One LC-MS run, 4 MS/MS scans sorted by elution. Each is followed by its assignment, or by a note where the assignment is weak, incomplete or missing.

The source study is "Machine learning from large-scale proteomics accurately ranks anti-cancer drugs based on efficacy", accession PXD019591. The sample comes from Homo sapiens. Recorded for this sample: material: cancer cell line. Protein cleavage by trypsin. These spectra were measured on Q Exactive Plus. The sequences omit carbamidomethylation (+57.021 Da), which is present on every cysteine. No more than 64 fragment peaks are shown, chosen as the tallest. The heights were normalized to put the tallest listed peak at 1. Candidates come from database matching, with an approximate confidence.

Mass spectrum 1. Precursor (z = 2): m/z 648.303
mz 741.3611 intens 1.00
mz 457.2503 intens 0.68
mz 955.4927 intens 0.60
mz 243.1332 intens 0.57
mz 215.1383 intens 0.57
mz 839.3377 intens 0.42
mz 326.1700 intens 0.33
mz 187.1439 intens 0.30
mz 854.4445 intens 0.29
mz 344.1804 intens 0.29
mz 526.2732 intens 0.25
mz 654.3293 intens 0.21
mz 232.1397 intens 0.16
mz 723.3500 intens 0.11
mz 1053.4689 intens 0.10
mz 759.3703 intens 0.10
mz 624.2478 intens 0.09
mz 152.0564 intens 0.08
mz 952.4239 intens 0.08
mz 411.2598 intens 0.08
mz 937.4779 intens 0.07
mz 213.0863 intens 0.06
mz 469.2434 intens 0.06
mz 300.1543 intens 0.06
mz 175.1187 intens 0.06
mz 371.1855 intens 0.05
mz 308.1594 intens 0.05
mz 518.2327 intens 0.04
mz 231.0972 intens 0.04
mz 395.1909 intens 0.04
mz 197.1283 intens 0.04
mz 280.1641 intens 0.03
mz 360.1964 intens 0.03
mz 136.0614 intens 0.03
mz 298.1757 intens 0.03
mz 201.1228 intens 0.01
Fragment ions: 175.1187 y1; 232.1397 y2; 360.1964 y3; 457.2503 y4; 624.2478 y5; 839.3377 y7; 952.4239 y8; 1053.4689 y9; 243.1332 b2; 344.1804 b3; 526.2732 y5-98; 654.3293 y6-98; 741.3611 y7-98; 371.1855 y7-98^2+; 854.4445 y8-98; 955.4927 y9-98; 518.2327 y9-18^2+; 326.1700 b3-18; 215.1383 a2; 201.1228 int LS; 213.0863 int ET-18; 231.0972 int ET
Best match: LETLSQS[Phospho]PQGR, confident, 99%
Mods: phosphorylation on S7 | Cleavage: one end was not made by the enzyme

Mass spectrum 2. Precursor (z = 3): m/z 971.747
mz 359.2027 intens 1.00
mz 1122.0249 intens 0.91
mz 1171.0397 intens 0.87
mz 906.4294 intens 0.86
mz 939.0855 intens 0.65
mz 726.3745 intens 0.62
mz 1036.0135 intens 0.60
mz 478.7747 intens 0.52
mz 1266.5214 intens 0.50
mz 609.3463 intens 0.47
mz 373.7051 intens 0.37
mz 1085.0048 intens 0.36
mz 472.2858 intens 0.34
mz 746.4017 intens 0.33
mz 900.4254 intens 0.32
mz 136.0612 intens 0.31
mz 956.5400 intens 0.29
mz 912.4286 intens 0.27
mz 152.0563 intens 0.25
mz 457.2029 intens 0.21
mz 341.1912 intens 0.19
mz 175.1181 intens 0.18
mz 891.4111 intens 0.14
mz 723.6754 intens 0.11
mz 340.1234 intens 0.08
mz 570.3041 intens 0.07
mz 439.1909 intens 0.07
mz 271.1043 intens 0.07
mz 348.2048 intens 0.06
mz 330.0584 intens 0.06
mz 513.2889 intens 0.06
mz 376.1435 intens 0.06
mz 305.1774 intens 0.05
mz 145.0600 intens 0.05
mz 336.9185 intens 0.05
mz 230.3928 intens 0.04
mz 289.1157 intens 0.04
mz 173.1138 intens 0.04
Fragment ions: 175.1181 y1; 359.2027 y3; 472.2858 y4; 609.3463 y5; 305.1774 y5^2+; 746.4017 y6; 373.7051 y6^2+; 956.5400 y8; 478.7747 y8^2+; 900.4254 y15^2+; 145.0600 b2; 289.1157 b4; 376.1435 b5; 341.1912 y3-18; 513.2889 y9-18^2+; 570.3041 y10-18^2+; 726.3745 y13-18^2+; 891.4111 y15-18^2+; 1085.0048 y19-98^2+; 1171.0397 y21-98^2+; 271.1043 b4-18; 457.2029 b6-18; 939.0855 p-98^3+; 348.2048 int PIH
Best match: SGSGSVGN[Deamidated]GS[Phospho]SRY[Phospho]SPSQNSPIHHIPSR, tentative, 50%; or SGSGSVGNGSSRYS[Phospho]PSQNS[Phospho]PIHHIPSR with an M+1 precursor, doubtful, 25%

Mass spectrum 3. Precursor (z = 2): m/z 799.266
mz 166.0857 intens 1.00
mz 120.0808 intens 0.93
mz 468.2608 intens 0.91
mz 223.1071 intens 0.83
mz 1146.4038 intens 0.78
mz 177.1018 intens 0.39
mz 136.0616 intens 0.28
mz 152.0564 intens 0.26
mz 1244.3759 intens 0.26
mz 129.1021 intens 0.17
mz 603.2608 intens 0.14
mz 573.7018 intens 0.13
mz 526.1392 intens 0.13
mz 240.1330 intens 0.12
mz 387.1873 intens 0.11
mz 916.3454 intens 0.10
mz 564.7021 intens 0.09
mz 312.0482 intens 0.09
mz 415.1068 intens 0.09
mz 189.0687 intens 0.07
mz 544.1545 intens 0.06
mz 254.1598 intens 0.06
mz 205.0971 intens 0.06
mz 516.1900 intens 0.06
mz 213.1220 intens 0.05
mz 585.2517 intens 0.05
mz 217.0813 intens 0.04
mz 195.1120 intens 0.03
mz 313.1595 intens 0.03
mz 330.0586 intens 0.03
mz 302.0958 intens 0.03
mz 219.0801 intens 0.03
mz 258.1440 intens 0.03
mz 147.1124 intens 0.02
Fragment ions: 166.0857 y1; 223.1071 y2; 258.1440 b2; 387.1873 b3; 603.2608 b5; 1244.3759 b10; 205.0971 y2-18; 240.1330 b2-18; 585.2517 b5-18; 916.3454 b8-98; 516.1900 b9-98^2+; 1146.4038 b10-98; 573.7018 b10-98^2+; 189.0687 int MG; 217.0813 int ES; 120.0808 immonium F
Best match: KEESEES[Phospho]DDDMGF, fairly confident, 90%; or KEES[Phospho]EESDDDMGF, doubtful, 10%
The site of the modification is ambiguous.
Mods: phosphorylation on S7 | Cleavage: one end was not made by the enzyme

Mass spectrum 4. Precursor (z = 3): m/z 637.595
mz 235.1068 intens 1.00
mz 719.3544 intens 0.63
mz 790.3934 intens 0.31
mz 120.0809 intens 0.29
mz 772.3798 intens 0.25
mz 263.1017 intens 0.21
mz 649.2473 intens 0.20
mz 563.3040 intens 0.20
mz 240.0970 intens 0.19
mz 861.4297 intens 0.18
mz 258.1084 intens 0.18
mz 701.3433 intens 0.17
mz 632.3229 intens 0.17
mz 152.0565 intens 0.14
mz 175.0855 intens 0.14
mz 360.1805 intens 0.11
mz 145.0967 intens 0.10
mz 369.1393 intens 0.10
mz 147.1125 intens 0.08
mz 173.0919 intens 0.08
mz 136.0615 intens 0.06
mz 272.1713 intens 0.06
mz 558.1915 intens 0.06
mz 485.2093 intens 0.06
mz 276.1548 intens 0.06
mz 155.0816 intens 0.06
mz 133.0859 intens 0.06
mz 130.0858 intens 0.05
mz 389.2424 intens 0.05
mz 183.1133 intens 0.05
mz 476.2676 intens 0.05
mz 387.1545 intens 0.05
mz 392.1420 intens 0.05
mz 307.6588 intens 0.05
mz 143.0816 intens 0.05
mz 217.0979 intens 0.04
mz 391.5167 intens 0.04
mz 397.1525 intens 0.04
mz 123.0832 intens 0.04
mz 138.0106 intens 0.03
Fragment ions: 147.1125 y1; 276.1548 y2; 389.2424 y3; 476.2676 y4; 563.3040 y5; 263.1017 b2; 392.1420 b3; 649.2473 b5; 130.0858 y1-17; 632.3229 y6-98; 719.3544 y7-98; 360.1805 y7-98^2+; 790.3934 y8-98; 861.4297 y9-98; 235.1068 a2; 143.0816 int AA; 145.0967 int AT-28; 155.0816 int AT-18; 173.0919 int AT; 240.0970 int EQ-18; 258.1084 int EQ; 120.0809 immonium F
Best match: DFEQEMATAASS[Phospho]SSLEK, fairly confident, 85%; or DFEQEMATAAS[Phospho]SSSLEK, doubtful, 10%
The site of the modification is ambiguous.
Mods: phosphorylation on S12 | Cleavage: one end was not made by the enzyme